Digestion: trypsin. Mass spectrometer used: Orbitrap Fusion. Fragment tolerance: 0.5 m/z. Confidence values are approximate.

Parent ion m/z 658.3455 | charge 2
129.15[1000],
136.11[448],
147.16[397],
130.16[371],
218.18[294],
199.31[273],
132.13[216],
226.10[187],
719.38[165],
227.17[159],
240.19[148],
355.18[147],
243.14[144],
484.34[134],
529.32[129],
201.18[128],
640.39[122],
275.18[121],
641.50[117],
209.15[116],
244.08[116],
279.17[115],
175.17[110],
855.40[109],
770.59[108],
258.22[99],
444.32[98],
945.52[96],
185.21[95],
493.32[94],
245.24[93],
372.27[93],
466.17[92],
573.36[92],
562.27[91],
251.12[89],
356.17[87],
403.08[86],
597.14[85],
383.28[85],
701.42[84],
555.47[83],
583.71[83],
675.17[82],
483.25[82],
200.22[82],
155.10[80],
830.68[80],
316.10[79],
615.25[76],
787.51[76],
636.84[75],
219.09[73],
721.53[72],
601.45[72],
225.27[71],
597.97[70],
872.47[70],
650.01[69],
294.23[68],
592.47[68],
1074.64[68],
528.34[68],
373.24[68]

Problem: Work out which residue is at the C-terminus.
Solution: That is lysine (K).

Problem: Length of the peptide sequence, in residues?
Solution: The peptide is 11 residues long.

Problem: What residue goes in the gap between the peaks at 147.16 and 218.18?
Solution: The gap amounts to 71.02; the matching residue is alanine (A) at residue mass 71.04.

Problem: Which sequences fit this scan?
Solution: NQQDEKELLAK
Certainty: 0.99

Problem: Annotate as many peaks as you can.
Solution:
ion	m/z
y1-H2O	129.15
y1	147.16
y2-NH3	201.18
y2	218.18
b2-H2O	225.27
b2-NH3	226.10
b2	243.14
y4	444.32
y9-H2O++	528.34
y5-H2O	555.47
y5	573.36
y10-H2O++	592.47
b5-H2O	597.14
y10++	601.45
b5	615.25
y6	701.42
y7	830.68
b7-NH3	855.40
b7	872.47
y8	945.52